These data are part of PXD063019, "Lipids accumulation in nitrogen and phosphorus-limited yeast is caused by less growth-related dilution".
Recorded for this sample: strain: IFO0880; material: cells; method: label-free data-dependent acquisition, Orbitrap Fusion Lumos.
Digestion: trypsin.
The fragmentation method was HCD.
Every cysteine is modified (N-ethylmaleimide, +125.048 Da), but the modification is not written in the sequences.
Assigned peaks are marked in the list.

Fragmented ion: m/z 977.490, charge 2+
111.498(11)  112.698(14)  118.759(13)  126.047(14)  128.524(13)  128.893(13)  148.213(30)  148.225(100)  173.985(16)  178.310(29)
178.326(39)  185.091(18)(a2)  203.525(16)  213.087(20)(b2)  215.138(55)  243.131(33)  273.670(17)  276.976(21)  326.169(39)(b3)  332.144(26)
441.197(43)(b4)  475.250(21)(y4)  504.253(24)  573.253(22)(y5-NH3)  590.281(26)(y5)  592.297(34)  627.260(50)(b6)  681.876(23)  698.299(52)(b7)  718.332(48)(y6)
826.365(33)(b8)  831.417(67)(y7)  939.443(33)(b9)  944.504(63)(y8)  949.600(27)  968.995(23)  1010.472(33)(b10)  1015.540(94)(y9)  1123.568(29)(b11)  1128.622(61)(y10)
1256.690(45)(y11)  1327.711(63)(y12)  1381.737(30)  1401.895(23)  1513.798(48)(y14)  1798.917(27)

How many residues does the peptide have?
Number of residues: 18.

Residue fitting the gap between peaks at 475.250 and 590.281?
The gap amounts to 115.031; the matching residue is aspartate (D) at residue mass 115.027.

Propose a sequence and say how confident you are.
DPLDGEAQLALLQDAEQK
Match confidence: almost certain

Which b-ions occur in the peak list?
b2, b3, b4, b6, b7, b8, b9, b10 and b11.

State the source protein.
mRNA 3'-end-processing protein RNA14 (RHTO0S_02e11452g, A0A061AP72, Rhodotorula toruloides), residues 230 to 247; the same sequence is also encoded elsewhere (other genes: 2).